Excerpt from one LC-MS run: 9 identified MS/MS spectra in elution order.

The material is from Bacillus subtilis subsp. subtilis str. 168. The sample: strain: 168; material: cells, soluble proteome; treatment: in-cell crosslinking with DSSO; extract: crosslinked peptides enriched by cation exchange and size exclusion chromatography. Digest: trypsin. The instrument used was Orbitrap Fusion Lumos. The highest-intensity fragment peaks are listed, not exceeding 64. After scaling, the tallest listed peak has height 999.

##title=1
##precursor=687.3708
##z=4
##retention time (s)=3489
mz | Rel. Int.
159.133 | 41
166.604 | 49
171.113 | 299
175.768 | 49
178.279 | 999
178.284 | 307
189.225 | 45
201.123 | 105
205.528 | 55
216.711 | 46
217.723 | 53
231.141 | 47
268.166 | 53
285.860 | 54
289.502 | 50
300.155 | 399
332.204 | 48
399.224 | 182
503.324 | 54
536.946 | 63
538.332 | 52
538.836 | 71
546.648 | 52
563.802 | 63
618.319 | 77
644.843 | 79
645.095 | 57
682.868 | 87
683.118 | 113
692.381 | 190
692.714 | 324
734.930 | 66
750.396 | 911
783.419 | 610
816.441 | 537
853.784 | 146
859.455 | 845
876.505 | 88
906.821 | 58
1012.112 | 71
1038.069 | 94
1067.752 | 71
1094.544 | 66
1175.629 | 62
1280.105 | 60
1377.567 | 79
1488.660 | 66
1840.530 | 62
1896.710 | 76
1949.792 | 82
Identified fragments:
| m/z | ion |
|---|---|
| 171.113 | b2+ |
| 201.123 | internal SL |
| 300.155 | b3+ |
| 399.224 | b4+ |
| 538.332 | y9-H2O++ |
| 538.836 | y9-H2O++ isotope |
| 644.843 | y22++++ |
| 645.095 | y22++++ isotope |
| 682.868 | p-H2O++++ |
| 683.118 | p-NH3++++ |
| 692.381 | y18+++ |
| 692.714 | y18+++ isotope |
| 734.930 | y12++ |
| 750.396 | y19+++ |
| 783.419 | y20+++ |
| 816.441 | y21+++ |
| 859.455 | y22+++ |
| 876.505 | y15++ |
| 1038.069 | y18++ |
Top candidate: GIEVVC[+71.0371]GEHPVSLFDQHQITILIK
Assignment confidence: 90%
Close rivals: none found
Precursor neutral mass: 2745.454 Da

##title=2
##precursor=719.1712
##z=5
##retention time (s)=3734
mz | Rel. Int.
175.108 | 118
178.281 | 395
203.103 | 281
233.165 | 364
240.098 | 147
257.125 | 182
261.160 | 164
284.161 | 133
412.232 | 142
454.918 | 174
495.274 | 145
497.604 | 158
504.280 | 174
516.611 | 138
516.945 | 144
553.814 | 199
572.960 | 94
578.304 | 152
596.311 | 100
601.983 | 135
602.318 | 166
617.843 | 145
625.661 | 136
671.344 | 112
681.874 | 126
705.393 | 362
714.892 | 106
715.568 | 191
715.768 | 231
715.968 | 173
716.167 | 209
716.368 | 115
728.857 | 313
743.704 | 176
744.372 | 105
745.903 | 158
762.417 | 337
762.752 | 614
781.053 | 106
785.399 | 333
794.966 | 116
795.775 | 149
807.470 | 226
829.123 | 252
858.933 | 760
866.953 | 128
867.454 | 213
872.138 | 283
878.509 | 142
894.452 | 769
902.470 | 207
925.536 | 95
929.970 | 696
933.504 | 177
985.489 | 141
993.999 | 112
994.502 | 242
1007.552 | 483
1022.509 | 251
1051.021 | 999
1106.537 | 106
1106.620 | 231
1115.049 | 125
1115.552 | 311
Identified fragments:
| m/z | ion |
|---|---|
| 175.108 | a2+ |
| 203.103 | b2+ |
| 233.165 | internal FI-CO |
| 257.125 | internal QQ |
| 261.160 | internal FI |
| 284.161 | b3-H2O+ |
| 495.274 | b10-H2O++ |
| 504.280 | b10++ |
| 553.814 | b11++ |
| 572.960 | y15+++ |
| 617.843 | b12++ |
| 671.344 | y12++ |
| 681.874 | b13++ |
| 705.393 | y6+ |
| 715.568 | p-NH3^5 |
| 715.768 | p-NH3^5 isotope |
| 715.968 | p-NH3^5 2nd isotope |
| 716.167 | p-NH3^5 3rd isotope |
| 728.857 | y13++ |
| 743.704 | y21+++ |
| 745.903 | b14++ |
| 785.399 | y14++ |
| 807.470 | b8+ |
| 858.933 | y15++ |
| 866.953 | b17++ |
| 867.454 | b17++ isotope |
| 878.509 | b9+ |
| 894.452 | y16++ |
| 902.470 | b18++ |
| 929.970 | y17++ |
| 933.504 | y8+ |
| 985.489 | y18-NH3++ |
| 993.999 | y18++ |
| 994.502 | y18++ isotope |
| 1007.552 | b10+ |
| 1022.509 | y19++ |
| 1051.021 | y20++ |
| 1106.537 | y21-NH3++ |
| 1106.620 | b11+ |
| 1115.049 | y21++ |
| 1115.552 | y21++ isotope |
Top candidate: TTVALHAIAEVQQQGGQAAFIDAEHALDPVYAQK at M+1
Assignment confidence: 90%
Close rivals: none found
Monoisotopic mass: 3589.8165 Da | Cleavages seen: 18 of 33 | Precursor neutral mass: 3590.820 Da (M+1 peak)

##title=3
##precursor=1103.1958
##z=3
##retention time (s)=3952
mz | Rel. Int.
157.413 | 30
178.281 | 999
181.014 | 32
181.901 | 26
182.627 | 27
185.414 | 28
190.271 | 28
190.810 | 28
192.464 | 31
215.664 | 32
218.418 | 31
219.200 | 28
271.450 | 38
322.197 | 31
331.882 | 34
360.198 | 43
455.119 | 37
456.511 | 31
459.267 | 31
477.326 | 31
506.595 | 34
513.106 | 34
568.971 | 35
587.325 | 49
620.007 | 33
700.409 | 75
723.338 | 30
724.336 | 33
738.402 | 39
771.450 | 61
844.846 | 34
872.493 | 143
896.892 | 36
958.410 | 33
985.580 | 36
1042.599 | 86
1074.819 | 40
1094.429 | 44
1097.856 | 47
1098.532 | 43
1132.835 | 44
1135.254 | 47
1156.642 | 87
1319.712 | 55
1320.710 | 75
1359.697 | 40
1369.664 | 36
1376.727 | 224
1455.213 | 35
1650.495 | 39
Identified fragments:
| m/z | ion |
|---|---|
| 360.198 | y3+ |
| 459.267 | y4+ |
| 587.325 | y5+ |
| 700.409 | y6+ |
| 738.402 | y14++ |
| 771.450 | y7+ |
| 872.493 | y8+ |
| 985.580 | y9+ |
| 1042.599 | y10+ |
| 1156.642 | y11+ |
| 1319.712 | y12+ |
| 1320.710 | y12+ isotope |
| 1359.697 | y13-NH3+ |
| 1376.727 | y13+ |
Top candidate: VADKFNFSNEEDMYAAVGYNGITALQVANR
Assignment confidence: 90%
Close rivals: none found
Monoisotopic mass: 3306.5615 Da | Cleavages seen: 12 of 29 | Precursor neutral mass: 3306.566 Da

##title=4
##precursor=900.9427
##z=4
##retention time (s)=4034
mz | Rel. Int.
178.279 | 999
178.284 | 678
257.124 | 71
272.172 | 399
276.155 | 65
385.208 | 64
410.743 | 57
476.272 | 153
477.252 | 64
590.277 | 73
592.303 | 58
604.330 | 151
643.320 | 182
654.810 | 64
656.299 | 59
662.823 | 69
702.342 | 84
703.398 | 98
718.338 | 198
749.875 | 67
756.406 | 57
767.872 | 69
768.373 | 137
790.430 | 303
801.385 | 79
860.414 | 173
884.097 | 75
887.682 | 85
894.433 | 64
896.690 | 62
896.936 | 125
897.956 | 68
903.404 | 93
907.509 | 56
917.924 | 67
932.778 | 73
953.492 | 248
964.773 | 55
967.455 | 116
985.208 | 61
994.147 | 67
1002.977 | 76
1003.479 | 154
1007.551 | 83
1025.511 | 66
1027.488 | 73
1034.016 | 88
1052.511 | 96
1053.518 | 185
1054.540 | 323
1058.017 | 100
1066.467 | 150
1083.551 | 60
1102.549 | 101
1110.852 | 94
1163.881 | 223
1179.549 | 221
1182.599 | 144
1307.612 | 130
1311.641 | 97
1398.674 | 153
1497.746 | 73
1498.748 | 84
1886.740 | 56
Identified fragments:
| m/z | ion |
|---|---|
| 257.124 | internal QQ |
| 276.155 | y2+ |
| 385.208 | internal DVAV |
| 476.272 | y4+ |
| 477.252 | y8++ |
| 590.277 | b9++ |
| 604.330 | y5+ |
| 703.398 | y6+ |
| 718.338 | b11++ |
| 767.872 | b12++ |
| 790.430 | y7+ |
| 860.414 | b14++ |
| 896.690 | p-NH3++++ |
| 896.936 | p-NH3++++ isotope |
| 903.404 | b7+ |
| 917.924 | b15++ |
| 953.492 | y8+ |
| 967.455 | b16++ |
| 1002.977 | b17++ |
| 1003.479 | b17++ isotope |
| 1025.511 | y19-NH3++ |
| 1034.016 | y19++ |
| 1052.511 | b18++ |
| 1054.540 | y9+ |
| 1066.467 | b8+ |
| 1083.551 | y20++ |
| 1179.549 | b9+ |
| 1182.599 | y10+ |
| 1307.612 | b10+ |
| 1311.641 | y11+ |
| 1398.674 | y12+ |
| 1497.746 | y13+ |
| 1498.748 | y13+ isotope |
Top candidate: TFTLHC[+71.0371]EYLQQVNADVAVVSEQTYSVQSLEK
Assignment confidence: 90%
Close rivals: none found
Precursor neutral mass: 3599.742 Da

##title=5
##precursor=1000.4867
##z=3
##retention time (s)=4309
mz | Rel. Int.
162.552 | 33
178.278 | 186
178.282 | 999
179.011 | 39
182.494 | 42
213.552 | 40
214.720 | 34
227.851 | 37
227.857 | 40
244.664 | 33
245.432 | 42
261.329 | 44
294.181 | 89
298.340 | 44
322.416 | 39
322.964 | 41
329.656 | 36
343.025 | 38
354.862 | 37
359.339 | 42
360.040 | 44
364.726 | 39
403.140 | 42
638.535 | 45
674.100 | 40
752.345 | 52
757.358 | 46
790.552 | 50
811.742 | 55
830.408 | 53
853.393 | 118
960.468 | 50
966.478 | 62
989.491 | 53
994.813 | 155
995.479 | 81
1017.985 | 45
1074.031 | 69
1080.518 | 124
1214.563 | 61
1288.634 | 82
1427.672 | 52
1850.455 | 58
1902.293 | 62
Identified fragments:
| m/z | ion |
|---|---|
| 294.181 | y2+ |
| 752.345 | y6+ |
| 830.408 | b14++ |
| 853.393 | y7+ |
| 960.468 | b16++ |
| 966.478 | y8+ |
| 994.813 | p-NH3+++ |
| 1074.031 | b18++ |
| 1080.518 | y9+ |
| 1288.634 | b11+ |
Top candidate: EEAYKPLTVQELEEM[+15.9949]LNITEAEEFK
Assignment confidence: 90%
Close rivals: none found
Monoisotopic mass: 2998.4369 Da | Cleavages seen: 7 of 24 | Precursor neutral mass: 2998.438 Da

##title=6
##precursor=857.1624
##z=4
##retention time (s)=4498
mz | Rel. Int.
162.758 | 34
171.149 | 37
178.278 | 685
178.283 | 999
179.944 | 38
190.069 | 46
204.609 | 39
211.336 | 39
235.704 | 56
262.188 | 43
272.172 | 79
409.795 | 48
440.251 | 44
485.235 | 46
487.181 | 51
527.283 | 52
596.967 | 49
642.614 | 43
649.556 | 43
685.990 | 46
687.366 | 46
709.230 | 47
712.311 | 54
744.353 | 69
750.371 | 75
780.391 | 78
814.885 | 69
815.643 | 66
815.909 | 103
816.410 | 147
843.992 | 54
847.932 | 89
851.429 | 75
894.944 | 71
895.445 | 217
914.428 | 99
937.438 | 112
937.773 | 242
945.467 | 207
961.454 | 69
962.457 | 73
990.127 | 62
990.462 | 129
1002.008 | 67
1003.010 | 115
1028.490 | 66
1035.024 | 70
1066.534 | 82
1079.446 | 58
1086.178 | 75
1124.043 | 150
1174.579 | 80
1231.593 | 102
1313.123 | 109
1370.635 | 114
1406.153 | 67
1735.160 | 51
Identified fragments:
| m/z | ion |
|---|---|
| 272.172 | y2+ |
| 440.251 | b5-H2O+ |
| 527.283 | b6-H2O+ |
| 596.967 | y16+++ |
| 687.366 | b8+ |
| 780.391 | y13++ |
| 815.909 | y14++ |
| 816.410 | y14++ isotope |
| 851.429 | y15++ |
| 894.944 | y16++ |
| 937.438 | y25+++ |
| 937.773 | y25+++ isotope |
| 945.467 | y17++ |
| 990.127 | y27+++ |
| 990.462 | y27+++ isotope |
| 1002.008 | y18++ |
| 1066.534 | y19++ |
| 1124.043 | y20++ |
Top candidate: GISSLSAADYDVDELTSAAAMLEEEAKKEEPR
Assignment confidence: 90%
Close rivals: none found
Monoisotopic mass: 3424.6192 Da | Cleavages seen: 12 of 31 | Precursor neutral mass: 3424.620 Da

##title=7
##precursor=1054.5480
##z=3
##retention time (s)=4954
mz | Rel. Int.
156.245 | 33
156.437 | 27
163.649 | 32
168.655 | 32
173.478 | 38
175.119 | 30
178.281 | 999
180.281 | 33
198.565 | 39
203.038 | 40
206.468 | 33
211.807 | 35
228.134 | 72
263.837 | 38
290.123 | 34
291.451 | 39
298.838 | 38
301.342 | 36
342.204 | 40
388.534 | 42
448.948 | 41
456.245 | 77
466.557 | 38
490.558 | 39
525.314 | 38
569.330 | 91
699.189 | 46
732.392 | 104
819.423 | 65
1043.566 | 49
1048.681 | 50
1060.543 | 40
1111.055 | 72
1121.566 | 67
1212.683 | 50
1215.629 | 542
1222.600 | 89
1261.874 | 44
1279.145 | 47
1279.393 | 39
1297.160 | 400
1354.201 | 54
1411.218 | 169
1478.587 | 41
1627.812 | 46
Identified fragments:
| m/z | ion |
|---|---|
| 175.119 | y1+ |
| 228.134 | b3+ |
| 342.204 | internal IID |
| 456.245 | b5+ |
| 569.330 | b6+ |
| 732.392 | b7+ |
| 819.423 | y7+ |
| 1215.629 | y21++ |
| 1297.160 | y22++ |
| 1411.218 | y24++ |
Top candidate: GGIIDIYPLTSENPVRIELFDTEVDSIR
Assignment confidence: 90%
Close rivals: none found
Monoisotopic mass: 3160.6292 Da | Cleavages seen: 7 of 27 | Precursor neutral mass: 3160.622 Da

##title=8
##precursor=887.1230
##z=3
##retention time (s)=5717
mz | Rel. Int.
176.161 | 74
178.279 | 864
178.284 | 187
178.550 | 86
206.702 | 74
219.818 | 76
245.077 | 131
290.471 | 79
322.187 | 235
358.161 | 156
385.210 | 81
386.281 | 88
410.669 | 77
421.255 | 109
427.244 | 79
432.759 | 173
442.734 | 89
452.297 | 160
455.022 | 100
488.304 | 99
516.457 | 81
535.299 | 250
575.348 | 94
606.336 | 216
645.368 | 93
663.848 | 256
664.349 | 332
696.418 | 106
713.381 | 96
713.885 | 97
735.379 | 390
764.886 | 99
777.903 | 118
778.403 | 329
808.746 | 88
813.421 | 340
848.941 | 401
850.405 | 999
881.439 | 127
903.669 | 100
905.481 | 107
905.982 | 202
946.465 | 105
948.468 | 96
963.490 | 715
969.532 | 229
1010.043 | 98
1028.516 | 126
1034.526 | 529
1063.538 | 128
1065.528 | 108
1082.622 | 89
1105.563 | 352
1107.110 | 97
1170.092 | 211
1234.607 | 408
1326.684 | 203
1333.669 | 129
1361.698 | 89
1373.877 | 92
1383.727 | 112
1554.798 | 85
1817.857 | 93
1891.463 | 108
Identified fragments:
| m/z | ion |
|---|---|
| 245.077 | internal DE |
| 322.187 | y2+ |
| 358.161 | internal LDE |
| 385.210 | internal EAAL |
| 421.255 | y3+ |
| 452.297 | b4+ |
| 535.299 | y4+ |
| 606.336 | y5+ |
| 663.848 | b11++ |
| 664.349 | b11++ isotope |
| 696.418 | b6+ |
| 713.381 | b12++ |
| 713.885 | b12++ isotope |
| 735.379 | y6+ |
| 777.903 | b13++ |
| 813.421 | b14++ |
| 848.941 | b15++ |
| 850.405 | y7+ |
| 881.439 | p-NH3+++ |
| 905.481 | b16++ |
| 905.982 | b16++ isotope |
| 946.465 | y8-NH3+ |
| 963.490 | y8+ |
| 969.532 | b8+ |
| 1034.526 | y9+ |
| 1082.622 | b9+ |
| 1105.563 | y10+ |
| 1234.607 | y11+ |
| 1326.684 | b11+ |
| 1333.669 | y12+ |
| 1554.798 | b13+ |
Top candidate: VRPVPFC[+71.0371]VLDEVEAALDEANVFR
Assignment confidence: 90%
Close rivals: none found
Precursor neutral mass: 2658.347 Da

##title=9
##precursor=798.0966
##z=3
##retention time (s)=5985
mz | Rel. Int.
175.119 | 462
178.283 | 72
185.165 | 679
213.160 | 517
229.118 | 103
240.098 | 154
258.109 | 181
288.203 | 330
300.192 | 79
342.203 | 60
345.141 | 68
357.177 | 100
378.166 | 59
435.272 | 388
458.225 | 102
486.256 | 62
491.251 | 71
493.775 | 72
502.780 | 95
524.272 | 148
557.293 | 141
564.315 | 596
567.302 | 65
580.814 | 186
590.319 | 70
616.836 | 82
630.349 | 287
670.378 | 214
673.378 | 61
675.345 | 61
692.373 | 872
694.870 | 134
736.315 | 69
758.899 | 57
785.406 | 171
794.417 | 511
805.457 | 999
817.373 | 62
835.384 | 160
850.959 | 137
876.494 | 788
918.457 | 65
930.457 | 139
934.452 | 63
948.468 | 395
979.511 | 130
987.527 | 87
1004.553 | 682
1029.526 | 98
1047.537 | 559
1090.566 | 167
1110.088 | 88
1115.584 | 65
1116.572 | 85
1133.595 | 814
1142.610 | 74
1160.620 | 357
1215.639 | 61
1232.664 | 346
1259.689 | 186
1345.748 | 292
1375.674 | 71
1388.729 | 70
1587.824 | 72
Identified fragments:
| m/z | ion |
|---|---|
| 175.119 | y1+ |
| 185.165 | a2+ |
| 213.160 | b2+ |
| 229.118 | internal ID |
| 240.098 | internal EQ-H2O |
| 258.109 | internal EQ |
| 288.203 | y2+ |
| 300.192 | b3+ |
| 342.203 | internal LVE |
| 345.141 | internal SADA |
| 357.177 | internal VEQ |
| 378.166 | internal DYV |
| 435.272 | y3+ |
| 486.256 | b5+ |
| 491.251 | internal IDYV |
| 493.775 | y8-H2O++ |
| 502.780 | y8++ |
| 557.293 | b6+ |
| 564.315 | y4+ |
| 567.302 | y9++ |
| 616.836 | y10++ |
| 670.378 | b7+ |
| 673.378 | y11++ |
| 675.345 | y5-NH3+ |
| 692.373 | y5+ |
| 785.406 | b8+ |
| 805.457 | y6+ |
| 876.494 | y7+ |
| 930.457 | b9-H2O+ |
| 948.468 | b9+ |
| 987.527 | y8-NH3+ |
| 1004.553 | y8+ |
| 1029.526 | b10-H2O+ |
| 1047.537 | b10+ |
| 1090.566 | y19++ |
| 1115.584 | y9-H2O+ |
| 1116.572 | y9-NH3+ |
| 1133.595 | y9+ |
| 1142.610 | b11-H2O+ |
| 1160.620 | b11+ |
| 1215.639 | y10-NH3+ |
| 1232.664 | y10+ |
| 1259.689 | b12+ |
| 1345.748 | y11+ |
| 1388.729 | b13+ |
| 1587.824 | b15+ |
Top candidate: LVSADAIDYVLVEQAIQEFIR
Assignment confidence: 99%
Close rivals: none found
Monoisotopic mass: 2391.2686 Da | Cleavages seen: 18 of 20 | Precursor neutral mass: 2391.268 Da